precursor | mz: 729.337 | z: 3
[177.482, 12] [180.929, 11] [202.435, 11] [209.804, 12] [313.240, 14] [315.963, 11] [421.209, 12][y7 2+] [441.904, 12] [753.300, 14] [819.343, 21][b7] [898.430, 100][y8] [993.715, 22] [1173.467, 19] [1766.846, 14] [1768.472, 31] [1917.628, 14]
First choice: SREESTEGGQNLGPATDFYK, 0.60
Neutral mass: 2184.989 Da

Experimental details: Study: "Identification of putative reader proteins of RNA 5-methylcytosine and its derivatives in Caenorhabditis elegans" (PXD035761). This one is from Caenorhabditis elegans. The sample: material: whole worm lysate, RNA bait pulldown; time: gravid adult; medium: NGM plates with E. coli HB101. Protein cleavage by trypsin. Data were collected on Q Exactive. Fragments with a clear isotope pattern were recalculated as singly charged ions.